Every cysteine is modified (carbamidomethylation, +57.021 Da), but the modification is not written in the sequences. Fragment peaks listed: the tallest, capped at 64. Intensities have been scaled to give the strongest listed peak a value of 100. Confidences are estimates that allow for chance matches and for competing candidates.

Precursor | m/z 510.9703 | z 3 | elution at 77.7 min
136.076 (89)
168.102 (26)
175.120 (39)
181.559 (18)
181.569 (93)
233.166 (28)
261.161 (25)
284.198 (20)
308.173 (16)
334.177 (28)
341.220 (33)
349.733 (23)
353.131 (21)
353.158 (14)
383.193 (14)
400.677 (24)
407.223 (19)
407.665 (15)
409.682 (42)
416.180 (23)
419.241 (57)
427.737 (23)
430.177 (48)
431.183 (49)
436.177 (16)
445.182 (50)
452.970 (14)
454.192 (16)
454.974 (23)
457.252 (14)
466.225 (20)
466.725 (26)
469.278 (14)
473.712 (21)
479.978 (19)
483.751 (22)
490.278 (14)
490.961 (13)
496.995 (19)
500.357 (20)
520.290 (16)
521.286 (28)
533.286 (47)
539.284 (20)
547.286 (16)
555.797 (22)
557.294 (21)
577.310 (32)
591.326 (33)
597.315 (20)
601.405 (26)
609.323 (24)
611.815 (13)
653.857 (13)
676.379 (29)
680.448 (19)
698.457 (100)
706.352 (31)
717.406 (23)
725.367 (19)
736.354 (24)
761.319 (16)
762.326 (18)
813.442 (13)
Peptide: TDGLK(+42.01)IYPTLVIR (85%)
Modified residues: acetylation on K5 | Formula: C71H119N17O20 | Calculated mass: 1529.8817 Da | Precursor mass error: +4.8 ppm | Bond coverage: 5 of 12 | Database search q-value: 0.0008 | Neutral mass: 1529.889 Da
Peak identities: imm Y 136.076, y1 175.120, y6-NH3(2+) 341.220, y6(2+) 349.733, y4 500.357, b5-H2O 539.284, b5 557.294, y5 601.405, y6-H2O 680.448, y6 698.457

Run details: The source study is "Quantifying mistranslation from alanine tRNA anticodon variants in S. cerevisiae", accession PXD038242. Biological source: Saccharomyces cerevisiae. Recorded for this sample: material: cells; medium: medium lacking leucine and uracil. The digest was prepared with trypsin. The fragmentation method was HCD, and the measurements were made on Orbitrap Eclipse.